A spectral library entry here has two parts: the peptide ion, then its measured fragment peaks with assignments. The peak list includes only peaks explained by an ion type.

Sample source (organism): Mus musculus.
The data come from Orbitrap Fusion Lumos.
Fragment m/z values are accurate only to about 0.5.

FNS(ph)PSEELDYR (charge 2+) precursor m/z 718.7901
136.13 (97) Y immonium
157.10 (76) y1-18
175.10 (208) y1
234.15 (72) a2
244.19 (93) b2-18
245.09 (164) b2-17
262.10 (167) b2
331.18 (168) b3-98
338.23 (999) y2
401.24 (59) a3
429.18 (75) b3
453.11 (97) y3
509.25 (56) b4-17
539.42 (267) y9-98(2+)
566.27 (150) y4
695.30 (186) y5
696.29 (85) y5 M+1
806.37 (66) y6-18
824.36 (224) y6
825.30 (61) y6 M+1
911.37 (224) y7
912.41 (77) y7 M+1
1008.41 (394) y8
1009.47 (166) y8 M+1
1077.48 (147) y9-98
1078.43 (88) y9-98 M+1
ID confidence: 99%